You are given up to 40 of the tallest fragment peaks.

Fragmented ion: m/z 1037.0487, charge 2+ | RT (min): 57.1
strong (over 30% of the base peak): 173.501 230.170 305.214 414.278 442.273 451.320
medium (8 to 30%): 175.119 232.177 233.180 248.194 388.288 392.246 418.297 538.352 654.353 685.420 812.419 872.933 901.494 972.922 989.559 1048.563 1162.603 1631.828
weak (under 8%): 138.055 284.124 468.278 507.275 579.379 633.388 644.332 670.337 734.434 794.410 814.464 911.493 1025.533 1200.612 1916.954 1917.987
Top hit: (+304.21)-HPDASVNFSEFSK(+304.21) - 0.99
Mods: a TMTpro tag on the N-terminus and a TMTpro tag on K13; Calculated mass: 2072.0824 Da; Mass error: +0.2 ppm; Matched intensity: 60%; Bonds covered: 10 of 12; Residues whose order the peaks leave open: P2-D3, A4-S5
Annotated peaks:
284.124 → internal PDA
305.214 → intact tag
414.278 → a1
442.273 → b1
451.320 → y1
538.352 → y2
654.353 → b3
685.420 → y3
794.410 → b5-H2O
812.419 → b5
814.464 → y4
901.494 → y5
911.493 → b6
1025.533 → b7
1048.563 → y6
1162.603 → y7
1631.828 → y12

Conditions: The material is from Rattus norvegicus. enzyme=trypsin. The spectra come from Orbitrap Fusion, and fragmentation was by HCD.